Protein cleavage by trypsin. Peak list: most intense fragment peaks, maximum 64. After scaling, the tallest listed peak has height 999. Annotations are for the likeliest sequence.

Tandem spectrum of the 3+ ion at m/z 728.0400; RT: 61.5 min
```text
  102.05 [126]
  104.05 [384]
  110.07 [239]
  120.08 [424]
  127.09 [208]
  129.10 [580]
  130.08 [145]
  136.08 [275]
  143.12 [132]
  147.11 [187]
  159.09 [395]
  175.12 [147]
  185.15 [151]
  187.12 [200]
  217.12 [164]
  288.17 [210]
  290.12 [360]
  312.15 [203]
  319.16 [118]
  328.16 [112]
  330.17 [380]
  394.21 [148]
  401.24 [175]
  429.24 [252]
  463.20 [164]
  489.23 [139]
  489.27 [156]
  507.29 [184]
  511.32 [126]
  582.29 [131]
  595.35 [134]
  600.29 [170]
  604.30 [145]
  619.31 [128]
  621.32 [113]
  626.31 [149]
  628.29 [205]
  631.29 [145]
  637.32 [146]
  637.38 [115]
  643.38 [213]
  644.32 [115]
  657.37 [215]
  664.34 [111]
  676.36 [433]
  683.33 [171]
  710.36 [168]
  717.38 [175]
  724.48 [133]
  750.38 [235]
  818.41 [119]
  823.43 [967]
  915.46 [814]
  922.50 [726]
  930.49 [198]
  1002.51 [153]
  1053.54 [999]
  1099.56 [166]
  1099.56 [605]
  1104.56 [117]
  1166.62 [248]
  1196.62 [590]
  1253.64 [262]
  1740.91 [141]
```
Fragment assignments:
319.16  y3+
489.27  y5+
604.30  y6+
717.38  y7+
1002.51  y10+
1099.56  y11+
1196.62  y12+
1253.64  y13+
626.31  b7-H2O+
143.12  a2+
159.09  Imm-W
Peptide call: VADSGITWVGPPADVIDAVGDK (0.90)
Modified residues: none
Formula: C97H152N24O33
Theoretical neutral mass: 2181.0954 Da
Precursor error: +1.3 ppm
Explained intensity: 18%
Backbone bonds with an ion: 8 of 21
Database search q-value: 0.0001
Order taken from the database: V1-V9, A13-V15, A18-V19, G20-K22